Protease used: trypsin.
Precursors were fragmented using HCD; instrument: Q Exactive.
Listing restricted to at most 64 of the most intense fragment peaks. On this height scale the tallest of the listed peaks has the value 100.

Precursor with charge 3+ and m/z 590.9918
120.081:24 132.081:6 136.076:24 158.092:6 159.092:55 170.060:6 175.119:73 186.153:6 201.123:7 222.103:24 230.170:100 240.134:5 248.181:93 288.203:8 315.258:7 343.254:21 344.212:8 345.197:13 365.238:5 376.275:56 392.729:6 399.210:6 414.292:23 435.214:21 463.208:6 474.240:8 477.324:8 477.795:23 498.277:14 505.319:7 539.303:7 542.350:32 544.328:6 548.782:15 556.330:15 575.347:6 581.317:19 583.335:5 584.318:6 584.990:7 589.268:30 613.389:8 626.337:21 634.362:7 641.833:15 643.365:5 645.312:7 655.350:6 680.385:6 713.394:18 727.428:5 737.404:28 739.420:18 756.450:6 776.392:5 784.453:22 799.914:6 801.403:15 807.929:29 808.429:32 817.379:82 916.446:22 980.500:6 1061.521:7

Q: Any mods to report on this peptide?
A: Yes. On the peptide: a TMT 6/10/11-plex tag on the N-terminus.

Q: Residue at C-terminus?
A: Arginine (R)

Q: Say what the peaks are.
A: {"175.119": "y1", "556.330": "y4", "643.365": "y5", "756.450": "y6", "477.795": "y8^2+", "474.240": "b2", "589.268": "b3", "817.379": "b5", "916.446": "b6", "158.092": "y1-NH3", "539.303": "y4-NH3", "626.337": "y5-NH3", "739.420": "y6-NH3", "583.335": "y10-NH3^2+", "584.990": "prec-H2O^3+", "230.170": "cleaved tag"}

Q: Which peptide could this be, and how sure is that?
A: [TMT6plex]-EDDLDVVLSPQRR
Posterior probability: 98%
Alternative assignments: none close

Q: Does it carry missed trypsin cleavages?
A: n = 1; after R12.

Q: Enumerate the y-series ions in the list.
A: y1, y4, y5, y6 and y8.

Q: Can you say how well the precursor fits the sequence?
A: +3.4 ppm, based on a calculated m/z of 590.9898.